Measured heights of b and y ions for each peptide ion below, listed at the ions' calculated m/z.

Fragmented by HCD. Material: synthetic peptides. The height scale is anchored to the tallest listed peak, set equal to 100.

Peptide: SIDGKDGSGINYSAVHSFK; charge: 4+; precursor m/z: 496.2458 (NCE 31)
147.113, int 28 = y1
201.123, int 48 = b2
259.640, int 7 = y4^2
294.181, int 12 = y2
309.174, int 6 = y5^2
316.150, int 3 = b3
344.692, int 9 = y6^2
381.213, int 37 = y3
388.208, int 17 = y7^2
469.740, int 20 = y8^2
501.267, int 3 = b5
518.272, int 57 = y4
526.762, int 19 = y9^2
556.278, int 8 = y16^3
594.620, int 20 = y17^3
611.814, int 3 = y11^2
617.341, int 30 = y5
683.841, int 2 = y13^2
688.378, int 66 = y6
732.852, int 7 = b15^2
741.355, int 6 = y14^2
775.410, int 100 = y7
817.369, int 12 = b9
930.453, int 2 = b10
938.473, int 32 = y8
1052.516, int 23 = y9

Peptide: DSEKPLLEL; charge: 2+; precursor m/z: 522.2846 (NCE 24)
132.102, int 86 = y1
203.066, int 18 = b2
261.145, int 31 = y2
332.109, int 4 = b3
335.674, int 2 = b6^2
374.229, int 6 = y3
392.216, int 15 = b7^2
421.255, int 1 = y7^2
456.737, int 38 = b8^2
460.204, int 5 = b4
464.771, int 2 = y8^2
557.257, int 1 = b5
584.365, int 10 = y5
670.341, int 35 = b6
712.460, int 12 = y6
783.425, int 100 = b7
841.503, int 15 = y7
912.467, int 93 = b8
928.535, int 1 = y8

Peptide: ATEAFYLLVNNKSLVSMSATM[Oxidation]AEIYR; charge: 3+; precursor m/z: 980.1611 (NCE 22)
173.092, int 5 = b2
175.119, int 27 = y1
302.135, int 9 = b3
338.182, int 49 = y2
373.172, int 16 = b4
450.218, int 7 = y7^2
451.266, int 46 = y3
520.240, int 22 = b5
580.309, int 28 = y4
594.773, int 9 = y10^2
638.289, int 18 = y11^2
651.346, int 34 = y5
683.304, int 22 = b6
687.823, int 12 = y12^2
726.380, int 25 = b13^2
782.922, int 16 = b14^2
796.388, int 28 = b7
798.381, int 39 = y6
832.456, int 37 = b15^2
851.929, int 12 = y15^2
875.972, int 27 = b16^2
899.429, int 86 = y7
909.472, int 33 = b8
941.493, int 11 = b17^2
965.972, int 21 = y17^2
970.466, int 72 = y8
985.009, int 12 = b18^2
1008.540, int 22 = b9
1015.506, int 49 = y18^2
1057.498, int 100 = y9
1072.048, int 28 = y19^2
1128.590, int 24 = y20^2
1188.539, int 35 = y10
1210.122, int 20 = y21^2
1236.626, int 12 = b11
1244.609, int 11 = b23^2
1275.571, int 67 = y11
1283.656, int 14 = y22^2
1374.639, int 18 = y12
1451.753, int 12 = b13
1564.837, int 16 = b14
1663.905, int 21 = b15

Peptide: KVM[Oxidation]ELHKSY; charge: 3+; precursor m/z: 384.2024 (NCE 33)
182.081, int 85 = y1
228.171, int 11 = b2
267.637, int 45 = y4^2
269.113, int 47 = y2
324.179, int 30 = y5^2
375.206, int 16 = b3
377.699, int 15 = b6^2
388.701, int 9 = y6^2
397.208, int 97 = y3
441.747, int 13 = b7^2
462.218, int 20 = y7^2
504.249, int 20 = b4
511.752, int 15 = y8^2
534.267, int 100 = y4
617.333, int 7 = b5
647.351, int 25 = y5
754.392, int 33 = b6
776.394, int 30 = y6
923.429, int 12 = y7

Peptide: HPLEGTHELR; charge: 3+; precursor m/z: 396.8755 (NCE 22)
175.119, int 2 = y1
235.119, int 7 = b2
277.656, int 11 = y4^2
288.203, int 8 = y2
318.161, int 1 = b6^2
328.180, int 1 = y5^2
348.203, int 1 = b3
356.690, int 8 = y6^2
386.690, int 5 = b7^2
417.246, int 12 = y3
421.212, int 5 = y7^2
451.212, int 3 = b8^2
477.246, int 2 = b4
477.754, int 13 = y8^2
507.754, int 1 = b9^2
526.280, int 100 = y9^2
534.267, int 2 = b5
554.305, int 6 = y4
635.315, int 3 = b6
655.352, int 1 = y5
712.374, int 5 = y6
841.416, int 8 = y7
901.416, int 1 = b8
954.500, int 2 = y8

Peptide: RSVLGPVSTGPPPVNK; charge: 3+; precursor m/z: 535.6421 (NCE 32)
147.113, int 8 = y1
257.161, int 3 = b5^2
261.156, int 6 = y2
305.687, int 19 = b6^2
326.195, int 21 = y6^2
343.209, int 3 = b3
354.706, int 1 = y7^2
355.221, int 5 = b7^2
398.737, int 7 = b8^2
456.293, int 10 = b4
457.277, int 13 = y4
513.314, int 100 = b5
554.330, int 44 = y5
651.382, int 52 = y6
708.404, int 27 = y7
709.436, int 35 = b7
796.468, int 10 = b8
809.452, int 10 = y8
896.484, int 15 = y9
897.515, int 6 = b9
954.537, int 9 = b10

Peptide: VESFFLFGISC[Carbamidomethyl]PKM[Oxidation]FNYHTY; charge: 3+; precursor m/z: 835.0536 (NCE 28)
229.118, int 100 = b2
283.129, int 9 = y2
316.150, int 32 = b3
420.188, int 22 = y3
463.219, int 5 = b4
583.251, int 5 = y4
608.776, int 4 = y9^2
610.287, int 7 = b5
688.792, int 7 = y10^2
697.294, int 5 = y5
732.308, int 12 = y11^2
788.850, int 6 = y12^2
817.361, int 31 = y13^2
844.362, int 4 = y6
870.440, int 2 = b7
890.895, int 41 = y14^2
947.437, int 24 = y15^2
991.398, int 4 = y7
1020.971, int 21 = y16^2
1094.505, int 8 = y17^2
1119.493, int 3 = y8
1138.021, int 20 = y18^2
1202.542, int 4 = y19^2
1216.546, int 18 = y9
1376.576, int 4 = y10
1463.608, int 14 = y11
1576.692, int 3 = y12
1633.714, int 7 = y13
1780.782, int 3 = y14